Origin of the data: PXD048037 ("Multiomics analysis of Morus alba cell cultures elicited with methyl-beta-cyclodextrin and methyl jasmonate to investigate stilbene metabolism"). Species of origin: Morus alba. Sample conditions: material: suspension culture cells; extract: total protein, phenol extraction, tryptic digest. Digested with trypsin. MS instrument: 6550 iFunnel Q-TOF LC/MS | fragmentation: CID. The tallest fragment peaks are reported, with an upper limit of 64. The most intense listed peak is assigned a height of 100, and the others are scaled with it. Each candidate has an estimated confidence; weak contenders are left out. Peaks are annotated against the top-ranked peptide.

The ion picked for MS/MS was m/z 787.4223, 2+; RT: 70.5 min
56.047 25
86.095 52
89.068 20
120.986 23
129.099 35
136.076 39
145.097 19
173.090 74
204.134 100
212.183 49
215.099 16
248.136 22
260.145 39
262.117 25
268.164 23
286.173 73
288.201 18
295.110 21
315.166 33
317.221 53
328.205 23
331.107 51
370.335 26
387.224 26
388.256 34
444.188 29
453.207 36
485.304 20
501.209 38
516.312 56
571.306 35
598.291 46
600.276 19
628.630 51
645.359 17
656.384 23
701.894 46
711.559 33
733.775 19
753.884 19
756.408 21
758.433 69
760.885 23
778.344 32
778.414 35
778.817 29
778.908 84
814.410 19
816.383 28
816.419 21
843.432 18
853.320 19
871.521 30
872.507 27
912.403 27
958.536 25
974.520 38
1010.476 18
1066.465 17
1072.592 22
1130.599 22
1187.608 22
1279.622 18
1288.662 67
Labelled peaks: y2 +GK (204.134), y3 +L (317.221), y4 +A (388.256), y5 +Q (516.312), y6 +E (645.359), y7 +I (758.433), y8 +I (871.521), y10 +NS (1072.592), y11 +D (1187.608), y12 +T (1288.662), b2 +TA (173.090), b3 +L (286.173), b4 +T (387.224), b8 (816.419), b3-18 (268.164), b6-18 (598.291), a2 (145.097), parent-18^2+ (778.414), parent-17^2+ (778.908), NSI internal (315.166), immonium L/I (86.095)
Proposed peptide: TALTDNSIIEQALGK
How sure: 0.99
Elemental formula: C67H116N18O25 | Monoisotopic mass: 1572.8359 Da | Bond coverage: 11 of 14 | Residues the ladder does not order: T1-A2, N6-S7, G14-K15